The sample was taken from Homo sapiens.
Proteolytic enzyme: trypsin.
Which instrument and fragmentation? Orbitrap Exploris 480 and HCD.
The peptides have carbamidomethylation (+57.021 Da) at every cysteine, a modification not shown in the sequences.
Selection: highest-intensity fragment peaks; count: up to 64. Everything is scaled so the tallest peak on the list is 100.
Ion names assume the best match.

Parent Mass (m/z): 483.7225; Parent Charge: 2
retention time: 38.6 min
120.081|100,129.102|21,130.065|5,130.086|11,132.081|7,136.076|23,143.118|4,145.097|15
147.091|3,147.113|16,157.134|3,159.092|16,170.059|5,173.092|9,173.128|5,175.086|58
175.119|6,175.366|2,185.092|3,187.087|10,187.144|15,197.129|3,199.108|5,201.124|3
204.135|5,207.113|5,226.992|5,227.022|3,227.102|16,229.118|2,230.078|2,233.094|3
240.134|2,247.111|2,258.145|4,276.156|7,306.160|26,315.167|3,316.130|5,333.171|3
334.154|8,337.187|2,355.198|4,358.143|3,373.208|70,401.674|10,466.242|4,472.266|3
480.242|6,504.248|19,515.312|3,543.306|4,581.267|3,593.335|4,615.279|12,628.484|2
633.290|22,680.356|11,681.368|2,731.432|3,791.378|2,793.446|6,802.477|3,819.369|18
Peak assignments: 147.113: y1, 276.156: y2, 373.208: y3, 504.248: y4, 633.290: y5, 819.369: y6, 334.154: b2, 129.102: y1-H2O, 130.086: y1-NH3, 258.145: y2-H2O, 355.198: y3-H2O, 615.279: y5-H2O, 401.674: y6-NH3 2+, 306.160: a2, 199.108: internal PE-CO, 227.102: internal PE, 316.130: internal WE, 358.143: internal EMP, 120.081: imm F, 159.092: imm W
Candidates, best first:
#1 FWEMPEK | 0.99
Formula: C46H63N9O12S
Calculated monoisotopic mass: 965.4317 Da
Mass error: -1.3 ppm
Share of listed intensity explained: 59%
Bond coverage: 6 of 6
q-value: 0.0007
Observed mass: 965.430 Da
Order taken from the database: none